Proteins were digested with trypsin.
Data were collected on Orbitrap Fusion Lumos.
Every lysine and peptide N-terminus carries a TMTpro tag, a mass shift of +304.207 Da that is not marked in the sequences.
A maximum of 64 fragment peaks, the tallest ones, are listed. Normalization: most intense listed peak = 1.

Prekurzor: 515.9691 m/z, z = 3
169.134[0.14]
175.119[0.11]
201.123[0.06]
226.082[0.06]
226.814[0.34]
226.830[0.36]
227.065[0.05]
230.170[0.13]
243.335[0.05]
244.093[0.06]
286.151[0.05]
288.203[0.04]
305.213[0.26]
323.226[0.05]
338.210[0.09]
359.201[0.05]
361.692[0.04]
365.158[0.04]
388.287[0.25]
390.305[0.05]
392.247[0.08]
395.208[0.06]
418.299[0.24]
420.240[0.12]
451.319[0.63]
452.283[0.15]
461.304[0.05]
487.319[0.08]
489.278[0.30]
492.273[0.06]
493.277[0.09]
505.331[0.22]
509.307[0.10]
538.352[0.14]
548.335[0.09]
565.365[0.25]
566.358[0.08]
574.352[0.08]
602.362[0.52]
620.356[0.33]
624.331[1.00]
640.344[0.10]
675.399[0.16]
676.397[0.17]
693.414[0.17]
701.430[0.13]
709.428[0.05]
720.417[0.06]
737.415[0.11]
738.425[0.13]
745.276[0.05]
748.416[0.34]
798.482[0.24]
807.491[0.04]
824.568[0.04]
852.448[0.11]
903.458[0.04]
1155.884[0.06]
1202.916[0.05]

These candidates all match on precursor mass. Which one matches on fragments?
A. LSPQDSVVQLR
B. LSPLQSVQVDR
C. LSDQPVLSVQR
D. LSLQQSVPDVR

C
b and y ion matches: 5 for A, 3 for B, 9 for C and 3 for D.

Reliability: very strong
What each peak is: 175.12 y1; 286.15 y2-NH3; 305.21 whole tag; 390.31 a1; 418.30 b1; 487.32 b2-H2O; 489.28 y4; 505.33 b2; 602.36 y5; 620.36 b3; 701.43 y6; 720.42 a4; 748.42 b4; 798.48 y7